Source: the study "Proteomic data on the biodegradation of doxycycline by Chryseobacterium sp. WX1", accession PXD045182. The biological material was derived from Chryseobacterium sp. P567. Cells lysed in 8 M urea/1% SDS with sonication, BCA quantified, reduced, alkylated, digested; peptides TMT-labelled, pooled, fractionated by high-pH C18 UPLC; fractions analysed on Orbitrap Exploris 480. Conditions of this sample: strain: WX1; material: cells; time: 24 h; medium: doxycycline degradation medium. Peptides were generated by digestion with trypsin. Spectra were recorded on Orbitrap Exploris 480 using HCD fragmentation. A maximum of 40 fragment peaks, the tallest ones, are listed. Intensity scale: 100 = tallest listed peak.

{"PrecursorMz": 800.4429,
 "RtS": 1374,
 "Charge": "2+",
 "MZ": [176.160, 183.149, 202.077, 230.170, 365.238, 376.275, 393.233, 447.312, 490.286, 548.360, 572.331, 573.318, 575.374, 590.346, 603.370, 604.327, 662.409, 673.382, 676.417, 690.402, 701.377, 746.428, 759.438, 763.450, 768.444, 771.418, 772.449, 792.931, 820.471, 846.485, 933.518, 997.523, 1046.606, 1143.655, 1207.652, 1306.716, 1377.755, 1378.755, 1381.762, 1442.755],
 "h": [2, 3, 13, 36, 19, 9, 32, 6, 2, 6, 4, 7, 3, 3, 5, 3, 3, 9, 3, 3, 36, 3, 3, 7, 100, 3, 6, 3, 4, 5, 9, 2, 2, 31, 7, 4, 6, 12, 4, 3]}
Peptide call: (+229.16)-YPISM(+15.99)SQTAK(+229.16) (99%)
PTMs: a TMT 6/10/11-plex tag on the N-terminus, oxidation on M5 and a TMT 6/10/11-plex tag on K10
Molecular formula: C65[13C]8H120N14[15N]2O21S
Calculated monoisotopic mass: 1598.8744 Da
Precursor error: -2.0 ppm
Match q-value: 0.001
Observed mass: 1598.871 Da
What each peak is: tag ion (230.170), a(1)+ (365.238), y(1)+ (376.275), b(1)+ (393.233), y(2)+ (447.312), b(2)+ (490.286), y(3)+ (548.360), y(9)-CH4SO++ (572.331), a(3)+ (575.374), b(3)+ (603.370), y(9)++ (604.327), a(4)+ (662.409), y(4)+ (676.417), b(4)+ (690.402), y(5)-NH3+ (746.428), y(5)+ (763.450), precursor-CH4SO++ (768.444), y(6)-CH4SO+ (846.485), y(7)-CH4SO+ (933.518), y(7)+ (997.523), y(8)-CH4SO+ (1046.606), y(9)-CH4SO+ (1143.655), y(9)+ (1207.652)